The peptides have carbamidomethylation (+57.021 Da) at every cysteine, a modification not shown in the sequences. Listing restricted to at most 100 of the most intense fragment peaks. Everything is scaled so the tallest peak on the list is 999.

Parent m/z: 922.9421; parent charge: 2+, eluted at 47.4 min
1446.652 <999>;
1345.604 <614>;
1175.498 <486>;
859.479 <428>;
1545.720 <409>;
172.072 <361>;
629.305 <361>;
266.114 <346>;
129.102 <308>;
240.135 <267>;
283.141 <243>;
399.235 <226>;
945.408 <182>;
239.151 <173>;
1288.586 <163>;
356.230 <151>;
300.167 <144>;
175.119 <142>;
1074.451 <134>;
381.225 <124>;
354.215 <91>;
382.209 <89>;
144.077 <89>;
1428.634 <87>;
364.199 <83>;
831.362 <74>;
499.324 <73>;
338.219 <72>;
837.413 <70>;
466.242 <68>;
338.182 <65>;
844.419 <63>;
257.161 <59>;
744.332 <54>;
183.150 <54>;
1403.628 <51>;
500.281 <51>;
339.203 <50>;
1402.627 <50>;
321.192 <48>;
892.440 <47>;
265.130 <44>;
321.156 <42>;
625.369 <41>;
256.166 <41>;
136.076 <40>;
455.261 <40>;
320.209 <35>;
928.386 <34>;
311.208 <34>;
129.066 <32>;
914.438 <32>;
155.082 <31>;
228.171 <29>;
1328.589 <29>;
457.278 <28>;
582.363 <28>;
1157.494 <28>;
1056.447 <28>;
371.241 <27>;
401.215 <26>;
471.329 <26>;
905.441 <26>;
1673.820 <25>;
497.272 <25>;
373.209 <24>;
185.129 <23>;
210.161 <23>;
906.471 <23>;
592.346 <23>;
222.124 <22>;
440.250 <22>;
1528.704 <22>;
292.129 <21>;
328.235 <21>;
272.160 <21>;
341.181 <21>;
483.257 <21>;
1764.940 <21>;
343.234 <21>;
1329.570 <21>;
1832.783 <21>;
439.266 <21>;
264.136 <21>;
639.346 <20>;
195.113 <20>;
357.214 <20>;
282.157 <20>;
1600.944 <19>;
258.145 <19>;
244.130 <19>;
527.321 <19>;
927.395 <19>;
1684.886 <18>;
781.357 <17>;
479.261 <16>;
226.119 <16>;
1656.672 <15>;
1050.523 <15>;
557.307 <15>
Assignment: [+43.0058]-QKVTGLTENSDYQYR [near certain, 99%]
Formula: C78H121N23O29; Intensity explained: 66%; Bonds covered: 14 of 14; Protein match: Titin (TTN, Q8WZ42); Measured neutral mass: 1843.870 Da
Labelled peaks:
136.076 → Y immonium
144.077 → a1
172.072 → b1
175.119 → y1
228.171 → internal-KV
240.135 → internal-VTG-H2O
258.145 → internal-VTG
264.136 → internal-YQ-CO
272.160 → internal-TGL
282.157 → b2-H2O
283.141 → b2-NH3
292.129 → internal-YQ
300.167 → b2
321.156 → y2-NH3
338.182 → y2
371.241 → a3
373.209 → internal-TGLT
381.225 → b3-H2O
382.209 → b3-NH3
399.235 → b3
466.242 → y3
483.257 → b4-NH3
500.281 → b4
557.307 → b5
629.305 → y4
744.332 → y5
831.362 → y6
837.413 → y14^2
914.438 → parent-NH3^2
927.395 → y7-H2O
928.386 → y7-NH3
945.408 → y7
1056.447 → y8-H2O
1074.451 → y8
1157.494 → y9-H2O
1175.498 → y9
1288.586 → y10
1328.589 → y11-NH3
1345.604 → y11
1428.634 → y12-H2O
1446.652 → y12
1528.704 → y13-NH3
1545.720 → y13
1673.820 → y14

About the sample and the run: Sample origin: Homo sapiens. Conditions of this sample: clinical group: histologically normal; time: fetal; material: heart; extract: basic reversed-phase peptide fractionation; method: basic reversed-phase fractionation, LTQ Orbitrap Elite; fraction: 09. The proteins underwent trypsin digestion. Fragmented by HCD.